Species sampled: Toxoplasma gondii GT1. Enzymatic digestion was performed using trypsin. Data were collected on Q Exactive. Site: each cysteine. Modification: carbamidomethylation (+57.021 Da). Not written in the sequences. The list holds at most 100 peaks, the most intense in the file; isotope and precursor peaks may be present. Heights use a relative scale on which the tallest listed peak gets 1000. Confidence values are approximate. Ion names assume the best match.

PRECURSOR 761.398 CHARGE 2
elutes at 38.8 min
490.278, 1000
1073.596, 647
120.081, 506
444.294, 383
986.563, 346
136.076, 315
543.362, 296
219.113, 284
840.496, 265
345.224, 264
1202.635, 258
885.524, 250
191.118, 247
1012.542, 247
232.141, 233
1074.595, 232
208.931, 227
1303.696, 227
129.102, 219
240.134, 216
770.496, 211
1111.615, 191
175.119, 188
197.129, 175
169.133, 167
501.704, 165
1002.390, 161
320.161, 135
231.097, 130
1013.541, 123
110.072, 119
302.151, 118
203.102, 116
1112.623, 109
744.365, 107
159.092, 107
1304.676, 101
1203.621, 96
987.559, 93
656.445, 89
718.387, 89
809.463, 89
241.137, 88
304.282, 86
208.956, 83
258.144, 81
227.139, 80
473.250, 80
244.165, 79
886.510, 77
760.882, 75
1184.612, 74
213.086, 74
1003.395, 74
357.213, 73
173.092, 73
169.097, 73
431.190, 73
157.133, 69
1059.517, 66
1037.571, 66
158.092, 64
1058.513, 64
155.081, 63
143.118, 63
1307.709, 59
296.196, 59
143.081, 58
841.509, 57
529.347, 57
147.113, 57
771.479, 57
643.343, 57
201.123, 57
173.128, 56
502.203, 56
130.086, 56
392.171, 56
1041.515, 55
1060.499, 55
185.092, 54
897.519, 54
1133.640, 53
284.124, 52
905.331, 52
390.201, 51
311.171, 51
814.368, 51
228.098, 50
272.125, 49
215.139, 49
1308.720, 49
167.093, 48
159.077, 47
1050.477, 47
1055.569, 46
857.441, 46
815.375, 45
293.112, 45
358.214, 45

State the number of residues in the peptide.
It contains 14 residues.

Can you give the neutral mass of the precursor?
Computed: 1520.781 Da. Method: (m/z − 1.00728) × 2.

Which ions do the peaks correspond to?
1073.596: y10 | 120.081: immonium F | 444.294: y4 | 986.563: y9 | 543.362: y5 | 219.113: b2 | 345.224: y3 | 1202.635: y11 | 885.524: y8 | 191.118: a2 | 232.141: y2 | 1074.595: y10 isotope | 1303.696: y12 | 770.496: y7 | 175.119: y1 | 320.161: b3 | 231.097: internal TE | 302.151: b3-H2O | 203.102: internal TE-CO | 987.559: y9 isotope | 656.445: y6 | 213.086: internal TE-H2O | 173.092: internal AT | 431.190: b4-H2O | 158.092: y1-NH3 | 155.081: internal AT-H2O | 643.343: y12-H2O++ | 1060.499: b10-H2O

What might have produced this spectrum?
FATESTDNLVVLGR - high

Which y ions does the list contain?
y1, y2, y3, y4, y5, y6, y7, y8, y9, y10, y11 and y12.

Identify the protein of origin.
pyruvate kinase (TGGT1_299070, S7UMH6), residues 943 to 956.

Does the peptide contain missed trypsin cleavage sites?
Zero missed sites.

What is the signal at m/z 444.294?
m/z 444.294 is identified as y4, representing the last 4 residues (VLGR), charge 1+.